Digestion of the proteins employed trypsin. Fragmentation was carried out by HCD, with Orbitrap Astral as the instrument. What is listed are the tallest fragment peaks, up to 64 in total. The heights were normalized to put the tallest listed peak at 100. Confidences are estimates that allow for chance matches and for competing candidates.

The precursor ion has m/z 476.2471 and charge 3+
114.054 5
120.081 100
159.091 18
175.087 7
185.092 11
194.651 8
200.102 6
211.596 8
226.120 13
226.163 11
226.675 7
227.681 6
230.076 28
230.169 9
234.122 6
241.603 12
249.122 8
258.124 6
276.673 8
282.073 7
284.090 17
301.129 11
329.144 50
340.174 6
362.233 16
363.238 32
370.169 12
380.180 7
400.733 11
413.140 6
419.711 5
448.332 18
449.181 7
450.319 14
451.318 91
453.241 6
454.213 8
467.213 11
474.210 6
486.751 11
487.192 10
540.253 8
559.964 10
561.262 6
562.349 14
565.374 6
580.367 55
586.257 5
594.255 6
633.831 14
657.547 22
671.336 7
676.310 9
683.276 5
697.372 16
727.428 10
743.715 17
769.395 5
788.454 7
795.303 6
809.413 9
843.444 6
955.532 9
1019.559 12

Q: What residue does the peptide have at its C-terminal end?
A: K (lysine).

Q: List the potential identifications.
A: {"NDVAWNFEK[TMTpro]": "secure"}

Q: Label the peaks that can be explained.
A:
451.318 → y1
226.163 → y1^2
727.428 → y3
230.076 → b2
329.144 → b3
586.257 → b5
562.349 → y2-18
683.276 → b6-17
258.124 → AW internal
301.129 → WN internal
120.081 → imm(F)
159.091 → imm(W)

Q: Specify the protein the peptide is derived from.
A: Glutathione peroxidase 1 (GPX1, P07203), residues 158 to 166.

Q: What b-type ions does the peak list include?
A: b2, b3 and b5.